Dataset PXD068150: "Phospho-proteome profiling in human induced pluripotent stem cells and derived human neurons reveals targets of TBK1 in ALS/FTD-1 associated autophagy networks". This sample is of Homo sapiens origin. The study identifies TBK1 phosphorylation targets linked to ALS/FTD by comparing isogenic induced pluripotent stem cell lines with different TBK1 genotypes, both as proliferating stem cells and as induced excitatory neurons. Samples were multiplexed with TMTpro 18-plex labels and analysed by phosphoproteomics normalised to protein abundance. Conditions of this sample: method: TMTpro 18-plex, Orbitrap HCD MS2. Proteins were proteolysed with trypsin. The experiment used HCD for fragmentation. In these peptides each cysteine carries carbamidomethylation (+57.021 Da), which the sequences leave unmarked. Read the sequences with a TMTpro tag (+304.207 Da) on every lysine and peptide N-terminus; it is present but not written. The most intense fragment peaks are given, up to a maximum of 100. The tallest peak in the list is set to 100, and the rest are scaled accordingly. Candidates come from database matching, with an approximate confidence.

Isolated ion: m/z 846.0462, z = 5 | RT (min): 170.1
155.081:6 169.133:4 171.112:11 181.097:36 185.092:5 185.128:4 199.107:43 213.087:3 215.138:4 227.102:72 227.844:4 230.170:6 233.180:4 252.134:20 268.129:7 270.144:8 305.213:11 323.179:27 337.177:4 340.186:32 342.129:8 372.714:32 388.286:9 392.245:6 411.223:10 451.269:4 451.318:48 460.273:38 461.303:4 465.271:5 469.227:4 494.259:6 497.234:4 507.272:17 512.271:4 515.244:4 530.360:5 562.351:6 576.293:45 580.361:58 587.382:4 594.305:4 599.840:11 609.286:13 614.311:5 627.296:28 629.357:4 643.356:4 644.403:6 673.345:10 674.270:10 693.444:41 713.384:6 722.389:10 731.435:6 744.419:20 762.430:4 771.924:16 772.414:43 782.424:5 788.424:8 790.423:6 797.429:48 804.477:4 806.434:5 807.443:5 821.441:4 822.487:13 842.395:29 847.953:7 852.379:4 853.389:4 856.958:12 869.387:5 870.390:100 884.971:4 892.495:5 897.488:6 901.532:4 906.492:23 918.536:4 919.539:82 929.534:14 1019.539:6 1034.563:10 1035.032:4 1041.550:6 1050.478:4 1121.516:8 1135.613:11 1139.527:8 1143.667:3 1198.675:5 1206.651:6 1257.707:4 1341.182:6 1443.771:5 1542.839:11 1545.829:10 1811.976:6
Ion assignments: 155.081: int(GP); 171.112: int(AV); 181.097: int(PT-H2O); 185.092: int(PS); 185.128: int(LA); 199.107: int(PT); 213.087: int(DP); 227.102: int(PE); 252.134: int(PTA-H2O); 270.144: int(PTA); 305.213: intact tag; 340.186: int(PEL); 342.129: int(DPE); 392.245: b1; 411.223: int(PELA); 451.269: y5-H2O^2; 451.318: y1; 460.273: y5^2; 469.227: int(PELE); 497.234: int(PTSGGP); 507.272: b2; 512.271: int(PELAT); 515.244: int(PSTASA); 530.360: int(PK); 562.351: y2-H2O; 576.293: b3-H3PO4; 580.361: y2; 587.382: int(GPK); 627.296: int(PELATD); 644.403: int(GGPK); 673.345: b4-H3PO4; 674.270: b3; 693.444: y3; 772.414: b5-H3PO4; 804.477: y4-H2O; 822.487: y4; 842.395: a5; 852.379: b5-H2O; 853.389: b5-H2O 13C; 870.390: b5; 901.532: y5-H2O; 919.539: y5; 1034.563: y6; 1041.550: b8-H3PO4; 1050.478: b7-H2O; 1121.516: b8-H2O; 1135.613: y7; 1139.527: b8; 1206.651: y8; 1341.182: b22^2; 1545.829: y11
Peptide: SDS[+79.9663]PVPTAPTSGGPKPSTASAVPELATDPELEK
P(correct): 0.90
PTMs: phosphorylation on S3; Error: +1.9 ppm; Bond coverage: 14 of 32